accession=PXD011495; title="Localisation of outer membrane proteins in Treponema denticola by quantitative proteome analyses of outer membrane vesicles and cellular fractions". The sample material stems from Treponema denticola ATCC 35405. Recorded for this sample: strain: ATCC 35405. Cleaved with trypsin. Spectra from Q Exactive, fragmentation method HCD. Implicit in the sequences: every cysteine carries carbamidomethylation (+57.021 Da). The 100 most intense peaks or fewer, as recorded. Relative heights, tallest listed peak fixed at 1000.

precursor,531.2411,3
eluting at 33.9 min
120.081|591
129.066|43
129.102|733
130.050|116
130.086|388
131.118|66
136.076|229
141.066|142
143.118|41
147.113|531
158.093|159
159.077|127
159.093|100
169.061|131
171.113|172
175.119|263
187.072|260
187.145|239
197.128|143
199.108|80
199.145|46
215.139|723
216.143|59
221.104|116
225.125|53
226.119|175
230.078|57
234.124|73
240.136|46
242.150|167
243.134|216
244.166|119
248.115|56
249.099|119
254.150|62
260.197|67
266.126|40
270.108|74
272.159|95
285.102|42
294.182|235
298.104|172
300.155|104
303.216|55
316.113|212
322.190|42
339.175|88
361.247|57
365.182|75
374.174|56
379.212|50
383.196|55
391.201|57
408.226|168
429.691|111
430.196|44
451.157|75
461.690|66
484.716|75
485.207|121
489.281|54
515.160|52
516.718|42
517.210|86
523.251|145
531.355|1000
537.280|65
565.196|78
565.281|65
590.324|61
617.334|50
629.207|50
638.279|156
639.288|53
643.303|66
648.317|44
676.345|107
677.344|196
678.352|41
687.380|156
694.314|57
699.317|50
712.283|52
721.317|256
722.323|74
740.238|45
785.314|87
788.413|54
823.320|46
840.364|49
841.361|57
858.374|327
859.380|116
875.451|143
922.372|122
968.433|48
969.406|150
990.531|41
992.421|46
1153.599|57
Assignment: IEGEIQHM[Oxidation]DDNFK 0.99
Bond coverage: 9 of 12; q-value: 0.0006; Source protein: Ornithine cyclodeaminase (arcB, Q73J22); Measured neutral mass: 1590.701 Da; Residues whose order the peaks leave open: I1-E2, E4-Q6
Identified fragments:
120.081 imm(F)
129.102 y1-H2O
130.086 y1-NH3
147.113 y1
215.139 a2
216.143 a2 13C
225.125 b2-H2O
243.134 b2
272.159 a3
294.182 y2
298.104 int(EGE-H2O)
300.155 b3
316.113 int(EGE)
379.212 int(IQH)
391.201 y3-NH3
408.226 y3
429.691 y7-CH4SO++
430.196 y7-CH4SO++ 13C
461.690 y7++
516.718 y8-H2O++
517.210 y8-NH3++
523.251 y4
638.279 y5
721.317 y6-CH4SO
722.323 y6-CH4SO 13C
785.314 y6
858.374 y7-CH4SO
859.380 y7-CH4SO 13C
922.372 y7